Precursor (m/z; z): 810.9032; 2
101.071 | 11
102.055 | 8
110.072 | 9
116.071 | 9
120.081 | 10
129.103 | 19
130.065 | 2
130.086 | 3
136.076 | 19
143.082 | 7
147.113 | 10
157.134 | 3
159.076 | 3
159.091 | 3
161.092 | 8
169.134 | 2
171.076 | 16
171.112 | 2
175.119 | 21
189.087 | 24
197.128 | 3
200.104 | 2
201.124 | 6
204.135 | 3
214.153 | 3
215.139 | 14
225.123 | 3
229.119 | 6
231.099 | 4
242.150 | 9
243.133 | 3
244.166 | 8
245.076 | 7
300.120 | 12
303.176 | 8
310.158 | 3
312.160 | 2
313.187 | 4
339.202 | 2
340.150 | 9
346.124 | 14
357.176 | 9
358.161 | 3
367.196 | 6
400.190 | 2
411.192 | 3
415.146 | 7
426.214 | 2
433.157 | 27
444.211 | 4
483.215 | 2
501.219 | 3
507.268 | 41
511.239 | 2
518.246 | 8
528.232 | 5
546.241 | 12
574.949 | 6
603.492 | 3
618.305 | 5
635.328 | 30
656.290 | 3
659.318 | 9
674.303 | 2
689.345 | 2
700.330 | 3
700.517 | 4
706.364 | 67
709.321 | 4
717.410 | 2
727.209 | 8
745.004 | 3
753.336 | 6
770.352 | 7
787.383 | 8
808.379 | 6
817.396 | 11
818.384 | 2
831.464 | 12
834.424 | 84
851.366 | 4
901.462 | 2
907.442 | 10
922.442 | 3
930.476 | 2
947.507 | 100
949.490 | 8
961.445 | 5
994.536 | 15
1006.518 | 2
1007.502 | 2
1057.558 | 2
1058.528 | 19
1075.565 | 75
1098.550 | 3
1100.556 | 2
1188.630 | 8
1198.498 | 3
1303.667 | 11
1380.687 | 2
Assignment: STEDLQLQAQGFQR - 0.99
Chemical formula: C68H109N21O25
Intensity explained: 69%
Bonds covered: 11 of 13
Protein match: Vesicle-associated membrane protein, putative (Tb10.70.7410, Q38CG1)
Protein's organism: Trypanosoma brucei
Identified fragments: y8 = 947.507, y7 = 834.424, y9 = 1075.565, y6 = 706.364, y4 = 507.268, y5 = 635.328, b4 = 433.157, b2 = 189.087, y1 = 175.119, b2-H2O = 171.076, int(TED) = 346.124, b3-H2O = 300.120, b5 = 546.241, y7-NH3 = 817.396, Imm-Q = 101.071, y11 = 1303.667, Imm-F = 120.081, int(EDL-H2O) = 340.150, int(LQ) = 242.150, int(DLQ) = 357.176, a5 = 518.246, a2 = 161.092, b7 = 787.383, Imm-E = 102.055, y2 = 303.176, int(ED) = 245.076, b7-NH3 = 770.352, b4-H2O = 415.146, int(DL-CO) = 201.124, int(DL) = 229.119, y5-NH3 = 618.305, b5-H2O = 528.232, int(TE) = 231.099, int(LQA) = 313.187, int(EDL) = 358.161, b6-H2O = 656.290, int(LQ-CO) = 214.153, y8-NH3 = 930.476, b6 = 674.303, int(QA) = 200.104

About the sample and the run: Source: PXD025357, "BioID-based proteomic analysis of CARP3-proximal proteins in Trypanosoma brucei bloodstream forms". organism=Trypanosoma brucei. Sample details: material: cells; time: bloodstream form. Digestion: trypsin. Measurements were performed with Q Exactive as the instrument. These are deconvoluted peaks, so an ion of higher charge, the precursor included, can appear at its 1+ m/z.